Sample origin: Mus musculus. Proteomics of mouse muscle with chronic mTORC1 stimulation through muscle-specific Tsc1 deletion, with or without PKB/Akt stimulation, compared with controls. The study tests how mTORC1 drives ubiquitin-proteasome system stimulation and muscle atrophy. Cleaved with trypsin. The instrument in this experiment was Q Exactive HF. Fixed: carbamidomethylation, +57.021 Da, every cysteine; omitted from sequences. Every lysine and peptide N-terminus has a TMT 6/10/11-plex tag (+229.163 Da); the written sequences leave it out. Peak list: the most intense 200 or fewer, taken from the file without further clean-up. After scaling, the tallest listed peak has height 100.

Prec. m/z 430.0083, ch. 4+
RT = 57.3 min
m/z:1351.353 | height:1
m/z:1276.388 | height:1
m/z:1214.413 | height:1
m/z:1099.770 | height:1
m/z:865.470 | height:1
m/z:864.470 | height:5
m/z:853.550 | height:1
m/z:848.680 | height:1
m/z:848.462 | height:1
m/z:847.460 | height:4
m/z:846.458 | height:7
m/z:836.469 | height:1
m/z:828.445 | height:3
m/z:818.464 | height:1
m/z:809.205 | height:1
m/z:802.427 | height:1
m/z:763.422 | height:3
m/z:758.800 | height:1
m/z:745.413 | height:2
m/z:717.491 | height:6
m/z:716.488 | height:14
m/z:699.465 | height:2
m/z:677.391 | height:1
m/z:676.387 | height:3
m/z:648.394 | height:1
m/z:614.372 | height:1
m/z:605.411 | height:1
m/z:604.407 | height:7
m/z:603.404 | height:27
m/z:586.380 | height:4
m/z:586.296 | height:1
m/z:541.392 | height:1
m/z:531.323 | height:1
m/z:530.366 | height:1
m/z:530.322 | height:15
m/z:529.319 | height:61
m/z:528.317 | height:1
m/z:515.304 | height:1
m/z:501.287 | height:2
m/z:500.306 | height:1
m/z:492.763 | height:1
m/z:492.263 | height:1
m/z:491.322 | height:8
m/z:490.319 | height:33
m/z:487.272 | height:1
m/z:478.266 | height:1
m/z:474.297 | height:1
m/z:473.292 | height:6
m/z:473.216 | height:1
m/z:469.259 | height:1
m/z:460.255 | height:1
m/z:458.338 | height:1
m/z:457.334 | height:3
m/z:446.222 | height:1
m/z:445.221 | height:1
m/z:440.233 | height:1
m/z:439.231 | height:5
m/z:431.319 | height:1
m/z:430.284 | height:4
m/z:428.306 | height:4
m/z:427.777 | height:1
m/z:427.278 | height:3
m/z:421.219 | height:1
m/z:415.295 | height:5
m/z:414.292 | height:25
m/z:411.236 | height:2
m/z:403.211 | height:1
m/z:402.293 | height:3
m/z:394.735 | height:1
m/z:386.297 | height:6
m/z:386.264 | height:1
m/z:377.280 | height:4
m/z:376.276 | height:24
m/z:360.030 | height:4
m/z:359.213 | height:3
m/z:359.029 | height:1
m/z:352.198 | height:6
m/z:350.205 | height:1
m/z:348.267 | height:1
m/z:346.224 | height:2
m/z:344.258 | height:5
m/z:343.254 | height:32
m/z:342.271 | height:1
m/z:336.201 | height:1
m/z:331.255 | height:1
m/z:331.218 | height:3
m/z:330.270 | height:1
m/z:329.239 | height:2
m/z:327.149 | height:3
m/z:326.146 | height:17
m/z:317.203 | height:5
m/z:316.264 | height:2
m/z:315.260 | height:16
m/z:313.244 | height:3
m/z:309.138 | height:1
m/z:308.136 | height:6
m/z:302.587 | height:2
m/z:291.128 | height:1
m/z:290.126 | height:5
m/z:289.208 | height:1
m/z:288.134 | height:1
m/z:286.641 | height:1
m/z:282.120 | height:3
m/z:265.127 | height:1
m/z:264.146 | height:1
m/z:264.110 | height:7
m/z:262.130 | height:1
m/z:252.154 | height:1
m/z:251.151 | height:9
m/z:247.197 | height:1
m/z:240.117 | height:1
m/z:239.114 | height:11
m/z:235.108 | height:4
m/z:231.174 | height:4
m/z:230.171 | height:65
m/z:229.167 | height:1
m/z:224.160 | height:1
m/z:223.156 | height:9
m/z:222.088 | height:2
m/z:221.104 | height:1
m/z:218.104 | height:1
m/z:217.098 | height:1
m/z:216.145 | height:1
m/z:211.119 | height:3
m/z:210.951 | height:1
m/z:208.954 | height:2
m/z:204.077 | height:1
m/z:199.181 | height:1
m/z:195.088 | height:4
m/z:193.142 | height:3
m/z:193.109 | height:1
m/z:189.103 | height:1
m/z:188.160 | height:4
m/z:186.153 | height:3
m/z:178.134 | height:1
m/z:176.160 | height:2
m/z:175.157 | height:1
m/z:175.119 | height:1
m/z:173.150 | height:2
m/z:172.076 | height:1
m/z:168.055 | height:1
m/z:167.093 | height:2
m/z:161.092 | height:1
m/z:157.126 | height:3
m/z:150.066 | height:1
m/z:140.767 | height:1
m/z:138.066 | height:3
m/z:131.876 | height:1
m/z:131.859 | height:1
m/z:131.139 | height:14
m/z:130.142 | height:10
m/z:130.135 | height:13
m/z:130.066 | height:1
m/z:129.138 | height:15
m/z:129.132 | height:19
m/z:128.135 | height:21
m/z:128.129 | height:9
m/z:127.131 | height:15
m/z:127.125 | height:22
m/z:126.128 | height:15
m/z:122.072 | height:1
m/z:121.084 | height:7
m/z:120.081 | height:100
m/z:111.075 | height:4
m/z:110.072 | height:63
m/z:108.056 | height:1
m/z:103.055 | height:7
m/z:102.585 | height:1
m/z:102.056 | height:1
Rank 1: IADFSTHLINK 0.99
Molecular formula: C73[13C]8H131N17[15N]2O21; Protein's organism: Mus musculus; Measured neutral mass: 1716.004 Da; Order taken from the database: none
Marked peaks:
m/z 110.072: imm(H)
m/z 111.075: imm(H) 13C
m/z 120.081: imm(F)
m/z 121.084: imm(F) 13C
m/z 126.128: reporter
m/z 127.125: reporter
m/z 127.131: reporter
m/z 128.129: reporter
m/z 128.135: reporter
m/z 129.132: reporter
m/z 129.138: reporter
m/z 130.135: reporter
m/z 130.142: reporter
m/z 131.139: reporter
m/z 211.119: int(TH-CO)
m/z 217.098: int(FS-H2O)
m/z 221.104: int(TH-H2O)
m/z 223.156: int(HL-CO)
m/z 224.160: int(HL-CO) 13C
m/z 230.171: cleaved tag
m/z 231.174: cleaved tag 13C
m/z 235.108: int(FS)
m/z 239.114: int(TH)
m/z 240.117: int(TH) 13C
m/z 251.151: int(HL)
m/z 252.154: int(HL) 13C
m/z 308.136: int(STH-H2O)
m/z 309.138: int(STH-H2O) 13C
m/z 315.260: a1
m/z 316.264: a1 13C
m/z 326.146: int(STH)
m/z 327.149: int(STH) 13C
m/z 343.254: b1
m/z 344.258: b1 13C
m/z 352.198: int(THL)
m/z 376.276: y1
m/z 377.280: y1 13C
m/z 386.297: a2
m/z 414.292: b2
m/z 415.295: b2 13C
m/z 427.278: y5++
m/z 427.777: y5++ 13C
m/z 439.231: int(STHL)
m/z 440.233: int(STHL) 13C
m/z 473.216: int(FSTH)
m/z 473.292: y2-NH3
m/z 474.297: y2-NH3 13C
m/z 490.319: y2
m/z 491.322: y2 13C
m/z 492.263: b7-H2O++
m/z 492.763: b7-H2O++ 13C
m/z 529.319: b3
m/z 530.322: b3 13C
m/z 531.323: b3 13C2
m/z 586.380: y3-NH3
m/z 603.404: y3
m/z 604.407: y3 13C
m/z 605.411: y3 13C2
m/z 648.394: a4
m/z 676.387: b4
m/z 677.391: b4 13C
m/z 699.465: y4-NH3
m/z 716.488: y4
m/z 717.491: y4 13C
m/z 745.413: b5-H2O
m/z 763.422: b5
m/z 836.469: a6
m/z 846.458: b6-H2O
m/z 847.460: b6-H2O 13C
m/z 848.462: b6-H2O 13C2
m/z 853.550: y5
m/z 864.470: b6
m/z 865.470: b6 13C